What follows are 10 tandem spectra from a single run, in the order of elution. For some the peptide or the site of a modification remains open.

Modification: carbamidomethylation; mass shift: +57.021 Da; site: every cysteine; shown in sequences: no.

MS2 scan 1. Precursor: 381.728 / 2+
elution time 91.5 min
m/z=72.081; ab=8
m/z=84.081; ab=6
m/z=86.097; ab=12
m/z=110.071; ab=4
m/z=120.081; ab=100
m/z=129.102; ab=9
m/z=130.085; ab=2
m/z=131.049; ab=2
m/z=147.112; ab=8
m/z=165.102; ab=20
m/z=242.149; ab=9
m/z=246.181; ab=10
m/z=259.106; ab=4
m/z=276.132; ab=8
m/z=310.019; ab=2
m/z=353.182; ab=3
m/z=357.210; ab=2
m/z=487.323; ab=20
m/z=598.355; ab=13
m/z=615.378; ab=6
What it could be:
1. FQLGAVK (very high, 98%)
Backbone bonds with an ion: 4 of 6
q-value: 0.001
Observed mass: 761.441 Da
Fragment annotation: 72.081: immonium V; 84.081: immonium K-NH3; 86.097: immonium L/I; 120.081: immonium F; 129.102: y1-H2O; 130.085: y1-NH3; 147.112: y1; 242.149: internal-QL; 246.181: y2; 259.106: b2-NH3; 276.132: b2; 357.210: y4-NH3; 487.323: y5; 598.355: y6-NH3; 615.378: y6

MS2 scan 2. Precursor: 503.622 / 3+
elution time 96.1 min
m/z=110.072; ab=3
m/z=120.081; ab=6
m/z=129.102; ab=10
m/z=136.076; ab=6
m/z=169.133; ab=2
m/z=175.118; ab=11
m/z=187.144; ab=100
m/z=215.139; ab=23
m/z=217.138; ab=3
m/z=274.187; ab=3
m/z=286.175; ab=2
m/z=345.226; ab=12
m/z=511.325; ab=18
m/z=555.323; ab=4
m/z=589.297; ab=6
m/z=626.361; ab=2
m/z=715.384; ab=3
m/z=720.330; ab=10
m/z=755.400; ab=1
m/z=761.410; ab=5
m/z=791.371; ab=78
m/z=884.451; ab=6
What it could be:
1. VRAEVAEELPPAVK as its M+1 isotope (high, 90%)
Backbone bonds with an ion: 5 of 13
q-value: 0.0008
Observed mass: 1507.844 Da (M+1 peak)
Fragment annotation: 129.102: y1-H2O; 511.325: y5; 555.323: b5; 626.361: b6; 755.400: b7; 884.451: b8

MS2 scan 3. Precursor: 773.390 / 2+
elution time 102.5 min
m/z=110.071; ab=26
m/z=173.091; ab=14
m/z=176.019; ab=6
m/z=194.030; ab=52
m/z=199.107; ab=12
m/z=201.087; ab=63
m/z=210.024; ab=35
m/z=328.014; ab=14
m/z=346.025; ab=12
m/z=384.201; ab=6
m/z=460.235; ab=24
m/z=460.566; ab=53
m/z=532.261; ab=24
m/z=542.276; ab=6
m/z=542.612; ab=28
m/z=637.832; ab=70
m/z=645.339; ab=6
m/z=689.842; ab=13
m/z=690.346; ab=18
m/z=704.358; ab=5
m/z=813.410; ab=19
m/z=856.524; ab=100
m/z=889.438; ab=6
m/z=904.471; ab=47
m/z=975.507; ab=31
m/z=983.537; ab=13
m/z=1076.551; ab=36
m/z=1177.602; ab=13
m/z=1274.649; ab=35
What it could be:
1. AEAPTTASIQNSLDK (very high, 99%)
Backbone bonds with an ion: 7 of 14
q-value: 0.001
Observed mass: 1544.765 Da
Fragment annotation: 173.091: a2; 201.087: b2; 637.832: y12++; 704.358: y6; 904.471: y8; 975.507: y9; 1076.551: y10; 1177.602: y11; 1274.649: y12

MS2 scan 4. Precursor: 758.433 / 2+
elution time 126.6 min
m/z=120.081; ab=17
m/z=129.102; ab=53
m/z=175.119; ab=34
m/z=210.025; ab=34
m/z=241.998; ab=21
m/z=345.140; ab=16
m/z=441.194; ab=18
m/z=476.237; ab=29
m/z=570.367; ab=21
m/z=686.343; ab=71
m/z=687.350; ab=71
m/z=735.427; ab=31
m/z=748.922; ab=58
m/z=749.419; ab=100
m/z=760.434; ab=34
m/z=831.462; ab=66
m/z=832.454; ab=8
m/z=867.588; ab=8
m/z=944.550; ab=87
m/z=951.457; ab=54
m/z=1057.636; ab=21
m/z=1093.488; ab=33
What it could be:
1. QSELLLASQELKR as its M+1 isotope (very high, 99%)
Backbone bonds with an ion: 6 of 12
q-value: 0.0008
Observed mass: 1514.851 Da (M+1 peak)
Fragment annotation: 175.119: y1; 345.140: b3; 441.194: b4-NH3; 748.922: prec-H2O++; 749.419: prec-NH3++; 760.434: y6; 831.462: y7; 944.550: y8; 1057.636: y9

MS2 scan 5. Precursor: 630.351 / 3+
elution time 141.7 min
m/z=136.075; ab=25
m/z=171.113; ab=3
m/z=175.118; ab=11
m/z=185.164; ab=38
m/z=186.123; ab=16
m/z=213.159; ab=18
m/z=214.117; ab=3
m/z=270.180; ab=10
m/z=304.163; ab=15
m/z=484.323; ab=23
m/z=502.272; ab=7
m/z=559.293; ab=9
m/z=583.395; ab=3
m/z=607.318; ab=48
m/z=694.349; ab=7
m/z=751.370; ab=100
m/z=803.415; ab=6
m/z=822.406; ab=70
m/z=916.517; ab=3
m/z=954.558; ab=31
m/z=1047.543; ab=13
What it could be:
1. VIDKLGITNLAGSPTAYR (high, 90%)
Backbone bonds with an ion: 7 of 17
Observed mass: 1888.031 Da
Fragment annotation: 136.075: immonium Y; 171.113: internal-LG; 175.118: y1; 185.164: a2; 213.159: b2; 304.163: y5++; 607.318: y5; 694.349: y6; 751.370: y7; 822.406: y8; 954.558: b9

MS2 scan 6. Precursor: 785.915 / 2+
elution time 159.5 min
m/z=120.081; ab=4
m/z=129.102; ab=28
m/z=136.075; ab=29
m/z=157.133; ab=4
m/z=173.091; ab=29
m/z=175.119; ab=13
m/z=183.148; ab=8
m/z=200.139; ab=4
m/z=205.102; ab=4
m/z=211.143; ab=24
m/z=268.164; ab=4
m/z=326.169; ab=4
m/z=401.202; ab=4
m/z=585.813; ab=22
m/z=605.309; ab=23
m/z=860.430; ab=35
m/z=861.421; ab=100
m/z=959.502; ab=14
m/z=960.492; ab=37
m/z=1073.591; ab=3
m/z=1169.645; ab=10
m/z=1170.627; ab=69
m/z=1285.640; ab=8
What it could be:
1. ATIDPLVGAQPFQ(deam)GR (high, 90%)
Backbone bonds with an ion: 8 of 14
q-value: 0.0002
Observed mass: 1569.815 Da
Fragment annotation: 120.081: immonium F; 173.091: b2; 175.119: y1; 183.148: internal-PL-CO; 211.143: internal-PL; 268.164: b3-H2O; 326.169: internal-IDP; 401.202: b4; 585.813: y11++; 605.309: y5; 861.421: y8; 960.492: y9; 1073.591: y10; 1170.627: y11; 1285.640: y12

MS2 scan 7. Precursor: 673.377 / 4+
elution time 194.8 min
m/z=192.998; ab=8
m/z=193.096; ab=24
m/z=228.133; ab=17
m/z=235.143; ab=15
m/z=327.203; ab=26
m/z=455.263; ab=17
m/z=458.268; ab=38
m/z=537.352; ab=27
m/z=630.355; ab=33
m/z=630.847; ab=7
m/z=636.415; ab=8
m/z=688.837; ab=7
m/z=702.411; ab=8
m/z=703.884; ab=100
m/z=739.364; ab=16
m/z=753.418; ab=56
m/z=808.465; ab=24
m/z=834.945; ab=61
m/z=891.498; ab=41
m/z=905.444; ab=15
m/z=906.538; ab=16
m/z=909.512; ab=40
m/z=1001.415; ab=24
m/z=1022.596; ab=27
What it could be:
1. ARPLVVGDTIYVFGN(deam)SGKLEALTIR (low, 60%)
2. ARPLVVGDTIYVFGN(deam)SGKLEALTLR (very low, 25%)
Observed mass: 2689.479 Da
Fragment annotation, assuming the first: 455.263: b9++; 537.352: b5; 630.355: y12++; 636.415: b6; 702.411: y6; 703.884: y13++; 753.418: y14++; 808.465: b8; 834.945: y15++; 891.498: y16++; 909.512: b9; 1022.596: b10

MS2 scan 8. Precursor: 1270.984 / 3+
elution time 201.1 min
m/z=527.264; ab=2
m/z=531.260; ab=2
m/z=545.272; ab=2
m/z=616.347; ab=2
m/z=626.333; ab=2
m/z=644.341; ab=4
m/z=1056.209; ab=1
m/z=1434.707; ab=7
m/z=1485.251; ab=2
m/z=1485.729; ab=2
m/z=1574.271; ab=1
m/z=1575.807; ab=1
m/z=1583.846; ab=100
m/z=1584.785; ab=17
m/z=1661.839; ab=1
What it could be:
1. TMIAAGVPVTPGTEGNVADIHEALSEGDRIGYPVMLK as its M+2 isotope (low, 55%)
Observed mass: 3809.930 Da (M+2 peak)
Fragment annotation: 527.264: b6-H2O; 545.272: b6; 616.347: a7; 626.333: b7-H2O; 644.341: b7; 1434.707: y27++; 1485.251: y28++; 1574.271: y30-H2O++

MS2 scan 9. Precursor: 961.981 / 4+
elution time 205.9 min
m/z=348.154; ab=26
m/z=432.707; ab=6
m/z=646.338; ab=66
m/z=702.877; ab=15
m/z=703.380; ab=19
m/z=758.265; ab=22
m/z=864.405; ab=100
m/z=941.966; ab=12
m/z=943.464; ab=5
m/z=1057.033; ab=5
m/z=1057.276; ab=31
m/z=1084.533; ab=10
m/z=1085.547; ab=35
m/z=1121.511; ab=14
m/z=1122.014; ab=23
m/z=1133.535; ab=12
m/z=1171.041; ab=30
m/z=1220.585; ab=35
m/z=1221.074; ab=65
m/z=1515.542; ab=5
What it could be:
1. KHNLALGGSVENAIVVDEDGVLNEDGLRYEDEFVK as its M+1 isotope (low, 60%)
Observed mass: 3843.895 Da (M+1 peak)
Fragment annotation: 646.338: b13++; 702.877: b14++; 703.380: b14++ isotope; 941.966: y16++; 1085.547: y8; 1121.511: y19++; 1122.014: y19++ isotope; 1171.041: y20++; 1220.585: y21++

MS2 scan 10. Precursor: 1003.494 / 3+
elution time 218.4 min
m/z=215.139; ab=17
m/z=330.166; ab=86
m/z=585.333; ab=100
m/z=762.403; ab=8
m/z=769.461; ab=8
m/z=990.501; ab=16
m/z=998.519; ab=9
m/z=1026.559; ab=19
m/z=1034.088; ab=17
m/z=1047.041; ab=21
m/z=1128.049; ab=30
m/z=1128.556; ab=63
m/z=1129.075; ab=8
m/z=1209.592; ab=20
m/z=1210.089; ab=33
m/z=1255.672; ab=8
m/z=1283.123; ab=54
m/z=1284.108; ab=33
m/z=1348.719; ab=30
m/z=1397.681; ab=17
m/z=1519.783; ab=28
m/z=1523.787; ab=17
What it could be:
1. TIDIFYGSGTQAHNTDFIEQALPAIER as its M+1 isotope (low, 55%)
2. TIDIFYGSGTQAHN(deam)TDFIEQALPAIER (very low, 20%)
3. TIDIFYGSGTQ(deam)AHNTDFIEQALPAIER (very low, 10%)
Observed mass: 3007.460 Da (M+1 peak)
Fragment annotation, assuming the first: 215.139: b2; 330.166: b3; 585.333: y5; 769.461: y7; 1026.559: y9; 1128.049: y21++; 1128.556: y21++ isotope; 1209.592: y22++; 1210.089: y22++ isotope; 1283.123: y23++

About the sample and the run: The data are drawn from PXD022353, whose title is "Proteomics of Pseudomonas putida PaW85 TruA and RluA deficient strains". The sample analysed here came from Pseudomonas putida KT2440. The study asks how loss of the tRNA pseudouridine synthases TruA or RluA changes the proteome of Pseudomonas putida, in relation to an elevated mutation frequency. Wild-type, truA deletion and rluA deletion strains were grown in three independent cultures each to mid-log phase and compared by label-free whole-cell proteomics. Sample conditions: strain: PaW85 (KT2440 isogenic); material: whole cells; genotype: rluA deletion; medium: M9 glucose + casamino acids; time: mid-log phase. Protein digestion was performed with trypsin. MS used: LTQ Orbitrap XL.